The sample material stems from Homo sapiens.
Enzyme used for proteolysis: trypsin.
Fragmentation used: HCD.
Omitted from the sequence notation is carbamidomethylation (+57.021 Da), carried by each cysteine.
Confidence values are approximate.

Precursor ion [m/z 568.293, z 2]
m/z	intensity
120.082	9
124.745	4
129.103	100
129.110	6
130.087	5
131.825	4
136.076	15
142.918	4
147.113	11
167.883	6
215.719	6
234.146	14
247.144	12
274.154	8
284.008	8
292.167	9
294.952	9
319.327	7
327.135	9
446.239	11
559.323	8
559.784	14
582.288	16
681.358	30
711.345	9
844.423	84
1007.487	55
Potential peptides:
1) KYYVSNFSK (99%)
Measured neutral mass: 1134.571 Da
Order not fixed by the main ion series: S5-F7
Peaks accounted for: 147.113 [y1], 234.146 [y2], 582.288 [y5], 681.358 [y6], 844.423 [y7], 1007.487 [y8], 292.167 [b2], 129.103 [y1-H2O], 130.087 [y1-NH3], 274.154 [b2-H2O], 559.784 [p-NH3^2], 327.135 [int. YY], 120.082 [immonium F], 136.076 [immonium Y]